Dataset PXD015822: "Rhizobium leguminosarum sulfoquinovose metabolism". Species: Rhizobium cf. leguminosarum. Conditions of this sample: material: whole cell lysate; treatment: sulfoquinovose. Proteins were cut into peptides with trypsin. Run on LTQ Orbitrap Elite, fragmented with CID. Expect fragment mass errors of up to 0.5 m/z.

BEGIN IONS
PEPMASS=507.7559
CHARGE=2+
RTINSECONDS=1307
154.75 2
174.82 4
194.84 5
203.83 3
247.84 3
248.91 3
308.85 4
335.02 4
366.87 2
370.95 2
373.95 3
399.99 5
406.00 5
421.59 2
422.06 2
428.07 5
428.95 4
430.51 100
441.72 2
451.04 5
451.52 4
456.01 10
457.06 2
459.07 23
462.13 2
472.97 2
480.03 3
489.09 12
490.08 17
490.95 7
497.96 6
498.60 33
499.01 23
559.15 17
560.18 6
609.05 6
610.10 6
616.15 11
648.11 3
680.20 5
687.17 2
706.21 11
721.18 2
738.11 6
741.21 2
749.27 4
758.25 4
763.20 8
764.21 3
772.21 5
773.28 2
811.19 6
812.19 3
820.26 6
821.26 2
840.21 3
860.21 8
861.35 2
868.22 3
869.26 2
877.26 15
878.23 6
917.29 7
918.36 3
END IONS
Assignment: HGATLEAMGK [toss-up, 50%] or HGATIEAMGK [toss-up, 50%]
Observed mass: 1013.497 Da
Peak identities for the first candidate: 194.84 b(2)+; 335.02 y(3)+; 462.13 b(5)-H2O+; 480.03 b(5)+; 498.60 precursor-H2O++; 609.05 b(6)+; 648.11 y(6)+; 680.20 b(7)+; 749.27 y(7)+; 811.19 b(8)+; 812.19 b(8)+ M+1; 820.26 y(8)+; 821.26 y(8)+ M+1; 840.21 a(9)+; 868.22 b(9)+; 869.26 b(9)+ M+1; 877.26 y(9)+; 878.23 y(9)+ M+1